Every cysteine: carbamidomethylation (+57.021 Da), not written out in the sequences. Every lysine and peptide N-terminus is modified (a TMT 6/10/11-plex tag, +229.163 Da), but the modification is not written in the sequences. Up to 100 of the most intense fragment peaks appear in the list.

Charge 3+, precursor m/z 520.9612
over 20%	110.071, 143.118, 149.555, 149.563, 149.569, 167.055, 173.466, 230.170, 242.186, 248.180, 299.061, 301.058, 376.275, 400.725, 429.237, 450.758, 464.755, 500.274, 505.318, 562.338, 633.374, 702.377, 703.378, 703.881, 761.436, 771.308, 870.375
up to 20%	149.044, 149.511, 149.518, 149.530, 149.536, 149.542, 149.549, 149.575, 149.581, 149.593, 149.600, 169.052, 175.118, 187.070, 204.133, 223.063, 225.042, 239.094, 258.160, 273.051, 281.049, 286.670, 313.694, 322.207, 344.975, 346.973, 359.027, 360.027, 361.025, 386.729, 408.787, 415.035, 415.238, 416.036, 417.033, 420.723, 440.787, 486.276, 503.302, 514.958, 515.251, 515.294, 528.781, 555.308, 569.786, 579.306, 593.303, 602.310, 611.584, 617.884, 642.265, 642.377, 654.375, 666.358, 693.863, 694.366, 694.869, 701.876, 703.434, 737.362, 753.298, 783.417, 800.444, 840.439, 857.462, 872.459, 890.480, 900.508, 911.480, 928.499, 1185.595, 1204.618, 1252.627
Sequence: REGVEGAAGEK
ID confidence: almost certain
Elemental formula: C60[13C]8H115N17[15N]2O22; Error: -3.5 ppm; Matched intensity: 32%; Taxon: Chaetomium thermophilum; Residues the ladder does not order: R1-E2
Ion assignments: 562.338 y3, 230.170 whole tag, 633.374 y4, 376.275 y1, 464.755 b7++, 761.436 y6, 500.274 b8++, 400.725 b5++, 429.237 b6++, 505.318 y2, 840.439 b6-NH3, 911.480 b7-NH3, 420.723 b6-NH3++, 654.375 b4-NH3, 555.308 b3-NH3, 515.294 parent-H2O+++ isotope, 528.781 b9++, 928.499 b7, 800.444 b5, 593.303 b10++, 857.462 b6, 900.508 a7, 514.958 parent-H2O+++, 783.417 b5-NH3, 1185.595 b10, 258.160 b2++, 286.670 b3++, 890.480 y7, 579.306 y10-H2O++, 872.459 y7-H2O

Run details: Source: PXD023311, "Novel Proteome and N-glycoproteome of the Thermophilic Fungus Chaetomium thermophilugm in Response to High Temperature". Taxonomy: Thermochaetoides thermophila. Conditions of this sample: strain: CGMCC 3.17990; material: mycelium; medium: CCM medium; time: 3 days growth; temperature: 30, 50 and 55 °C mixed in one TMT set; fraction: 5. The protease used was trypsin. Acquisition details: instrument Q Exactive Plus, fragmentation HCD.